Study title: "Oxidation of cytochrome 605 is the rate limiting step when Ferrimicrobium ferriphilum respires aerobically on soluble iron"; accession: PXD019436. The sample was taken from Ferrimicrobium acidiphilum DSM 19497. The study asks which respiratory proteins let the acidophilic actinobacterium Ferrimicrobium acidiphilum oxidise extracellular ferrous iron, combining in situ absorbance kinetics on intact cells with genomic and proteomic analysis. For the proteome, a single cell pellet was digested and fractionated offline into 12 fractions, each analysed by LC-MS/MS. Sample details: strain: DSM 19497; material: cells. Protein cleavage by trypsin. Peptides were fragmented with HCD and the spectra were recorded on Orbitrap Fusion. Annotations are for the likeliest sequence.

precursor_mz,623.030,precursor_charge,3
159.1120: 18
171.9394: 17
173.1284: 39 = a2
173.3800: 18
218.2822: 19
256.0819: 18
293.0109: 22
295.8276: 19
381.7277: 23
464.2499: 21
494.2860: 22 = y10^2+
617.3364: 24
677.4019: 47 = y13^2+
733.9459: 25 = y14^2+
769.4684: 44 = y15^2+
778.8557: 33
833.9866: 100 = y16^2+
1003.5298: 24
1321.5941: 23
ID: SIEAILRPNSLALVGASR (probable, 90%)
Calculated monoisotopic mass: 1866.0687 Da
Share of listed intensity explained: 50%
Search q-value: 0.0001
Species: Ferrimicrobium acidiphilum
Neutral mass: 1866.068 Da